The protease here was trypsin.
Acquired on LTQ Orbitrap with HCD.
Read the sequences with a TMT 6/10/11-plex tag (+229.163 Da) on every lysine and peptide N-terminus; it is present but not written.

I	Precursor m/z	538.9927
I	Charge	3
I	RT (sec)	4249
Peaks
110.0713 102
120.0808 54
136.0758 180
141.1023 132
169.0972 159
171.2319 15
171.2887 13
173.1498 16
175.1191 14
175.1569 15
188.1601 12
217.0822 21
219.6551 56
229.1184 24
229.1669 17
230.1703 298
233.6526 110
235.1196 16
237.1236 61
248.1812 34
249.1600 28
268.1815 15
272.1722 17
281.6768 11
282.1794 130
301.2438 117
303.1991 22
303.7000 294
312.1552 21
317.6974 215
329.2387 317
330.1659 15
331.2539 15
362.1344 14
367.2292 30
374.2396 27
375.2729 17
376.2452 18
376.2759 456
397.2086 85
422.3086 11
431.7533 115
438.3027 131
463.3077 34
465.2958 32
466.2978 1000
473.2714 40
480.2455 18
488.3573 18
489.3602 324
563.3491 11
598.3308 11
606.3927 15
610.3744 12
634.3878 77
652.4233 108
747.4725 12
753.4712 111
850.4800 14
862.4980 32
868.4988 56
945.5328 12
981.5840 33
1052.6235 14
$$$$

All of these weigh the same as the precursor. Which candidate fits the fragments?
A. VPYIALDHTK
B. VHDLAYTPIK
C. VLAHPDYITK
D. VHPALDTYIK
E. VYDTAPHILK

Answer: D, VHPALDTYIK.

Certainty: 0.99
Marked peaks: H immonium 110.0713 | Y immonium 136.0758 | internal-PA-CO 141.1023 | internal-PA 169.0972 | internal-DT 217.0822 | internal-LD 229.1184 | cleaved tag 230.1703 | b2++ 233.6526 | internal-HP 235.1196 | b3++ 282.1794 | a1+ 301.2438 | internal-LDT-H2O 312.1552 | b4++ 317.6974 | b1+ 329.2387 | internal-LDT 330.1659 | b5++ 374.2396 | y1+ 376.2759 | internal-PALD 397.2086 | b6++ 431.7533 | a2+ 438.3027 | b2+ 466.2978 | b7-H2O++ 473.2714 | y2+ 489.3602 | b3+ 563.3491 | a4+ 606.3927 | b4+ 634.3878 | y3+ 652.4233 | b5+ 747.4725 | y4+ 753.4712 | y5-H2O+ 850.4800 | b6+ 862.4980 | y5+ 868.4988 | b7-H2O+ 945.5328 | y6+ 981.5840 | y7+ 1052.6235